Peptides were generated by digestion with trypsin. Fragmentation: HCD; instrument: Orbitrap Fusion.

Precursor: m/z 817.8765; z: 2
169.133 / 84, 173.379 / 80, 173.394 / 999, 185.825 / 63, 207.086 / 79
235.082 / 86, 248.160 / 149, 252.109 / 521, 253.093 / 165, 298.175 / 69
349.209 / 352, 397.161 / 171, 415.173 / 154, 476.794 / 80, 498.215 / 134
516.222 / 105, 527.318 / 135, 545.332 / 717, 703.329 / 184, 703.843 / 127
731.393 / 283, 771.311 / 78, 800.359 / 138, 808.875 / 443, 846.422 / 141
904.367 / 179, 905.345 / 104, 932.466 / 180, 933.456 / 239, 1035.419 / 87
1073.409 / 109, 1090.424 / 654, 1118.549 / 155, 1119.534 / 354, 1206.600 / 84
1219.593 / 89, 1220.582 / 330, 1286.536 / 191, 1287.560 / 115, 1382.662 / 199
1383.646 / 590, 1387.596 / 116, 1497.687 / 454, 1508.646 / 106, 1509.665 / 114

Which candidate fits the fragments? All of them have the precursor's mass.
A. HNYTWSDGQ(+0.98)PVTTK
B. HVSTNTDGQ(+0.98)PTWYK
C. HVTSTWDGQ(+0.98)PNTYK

A. Ion matches (b and y): 17 for A, 1 for B and 1 for C.

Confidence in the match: high
Peak identities:
b2-NH3 235.08
y2 248.16
b2 252.11
PVT internal 298.18
y3 349.21
b3-H2O 397.16
b3 415.17
b4-H2O 498.22
b4 516.22
y5-H2O 527.32
y5 545.33
y7 731.39
p-H2O++ 808.88
y8 846.42
b7 904.37
y9 933.46
b9 1090.42
y10 1119.53
y11 1220.58
b11 1286.54
y12 1383.65
b12 1387.60
y13 1497.69